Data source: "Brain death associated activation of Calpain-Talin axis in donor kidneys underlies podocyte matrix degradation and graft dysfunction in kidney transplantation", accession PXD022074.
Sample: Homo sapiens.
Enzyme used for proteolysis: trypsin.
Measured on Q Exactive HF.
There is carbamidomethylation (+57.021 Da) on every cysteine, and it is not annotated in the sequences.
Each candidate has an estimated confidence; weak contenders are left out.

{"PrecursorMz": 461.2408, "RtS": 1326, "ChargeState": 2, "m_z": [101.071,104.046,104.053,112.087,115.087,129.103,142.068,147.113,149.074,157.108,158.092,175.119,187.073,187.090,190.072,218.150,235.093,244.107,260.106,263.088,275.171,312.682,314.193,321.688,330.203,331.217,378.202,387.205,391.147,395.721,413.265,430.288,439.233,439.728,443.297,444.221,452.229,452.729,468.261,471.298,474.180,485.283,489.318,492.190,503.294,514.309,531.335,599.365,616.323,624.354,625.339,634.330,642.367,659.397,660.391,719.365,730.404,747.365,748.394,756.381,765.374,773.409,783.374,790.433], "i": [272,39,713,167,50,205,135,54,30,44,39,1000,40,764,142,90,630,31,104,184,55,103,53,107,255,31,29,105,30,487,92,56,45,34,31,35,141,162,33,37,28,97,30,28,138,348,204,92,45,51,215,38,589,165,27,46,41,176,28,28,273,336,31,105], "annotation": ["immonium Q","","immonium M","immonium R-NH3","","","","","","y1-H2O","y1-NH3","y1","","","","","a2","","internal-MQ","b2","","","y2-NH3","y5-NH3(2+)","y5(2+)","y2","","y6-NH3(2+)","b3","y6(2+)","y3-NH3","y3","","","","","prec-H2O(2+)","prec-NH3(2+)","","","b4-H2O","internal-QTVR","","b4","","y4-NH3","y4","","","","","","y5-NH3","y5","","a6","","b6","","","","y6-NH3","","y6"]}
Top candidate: MMQTVRR
Est. probability: 99%
PTMs: none
Mass error: -1.5 ppm
Matched intensity: 69%
Bond coverage: 6 of 6
Taxon: Homo sapiens
Observed mass: 920.467 Da
Order taken from the database: none